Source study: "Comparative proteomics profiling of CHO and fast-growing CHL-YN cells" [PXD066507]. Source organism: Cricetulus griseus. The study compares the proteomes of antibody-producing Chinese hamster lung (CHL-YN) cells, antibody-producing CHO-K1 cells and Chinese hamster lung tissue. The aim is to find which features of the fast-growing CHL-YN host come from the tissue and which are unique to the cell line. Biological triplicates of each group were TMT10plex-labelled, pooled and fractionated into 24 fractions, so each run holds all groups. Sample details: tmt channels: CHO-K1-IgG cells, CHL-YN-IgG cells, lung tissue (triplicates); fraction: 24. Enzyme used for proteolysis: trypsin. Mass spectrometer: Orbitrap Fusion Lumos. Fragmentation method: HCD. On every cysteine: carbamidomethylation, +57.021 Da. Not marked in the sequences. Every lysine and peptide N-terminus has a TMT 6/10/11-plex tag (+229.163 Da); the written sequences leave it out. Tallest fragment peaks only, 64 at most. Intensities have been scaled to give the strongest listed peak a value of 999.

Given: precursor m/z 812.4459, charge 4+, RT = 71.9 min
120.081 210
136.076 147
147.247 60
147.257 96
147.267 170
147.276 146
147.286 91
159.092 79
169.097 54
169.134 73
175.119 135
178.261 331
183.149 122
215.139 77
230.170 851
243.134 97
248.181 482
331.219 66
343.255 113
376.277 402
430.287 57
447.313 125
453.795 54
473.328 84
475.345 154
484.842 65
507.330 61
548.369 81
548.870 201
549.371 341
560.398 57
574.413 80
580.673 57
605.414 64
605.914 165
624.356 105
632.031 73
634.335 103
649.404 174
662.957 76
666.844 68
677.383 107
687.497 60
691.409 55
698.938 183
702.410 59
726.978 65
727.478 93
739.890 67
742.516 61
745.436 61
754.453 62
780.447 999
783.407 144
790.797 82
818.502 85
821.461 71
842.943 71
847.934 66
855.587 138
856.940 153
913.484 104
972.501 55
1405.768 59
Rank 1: AFTKPEDACSFIM[+15.9949]SANFPALVVK
Match confidence: almost certain, 99%
Modified residues: oxidation on M13; Chemical formula: C140[13C]12H239N30[15N]3O40S2; Theoretical neutral mass: 3245.7437 Da; Mass error: +3.3 ppm; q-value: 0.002; Observed mass: 3245.754 Da; Order not shown by the fragments: A1-K4, P5-D7, A8-C9, M13-F17, P18-A19
Peak annotations:
230.170,whole tag
376.277,y1
120.081,Imm-F
475.345,y2
856.940,b11++
783.407,b10++
855.587,y6
624.356,b7++
913.484,b12++
574.413,y3
739.890,b9++
847.934,b11-H2O++
687.497,y4
453.795,b4++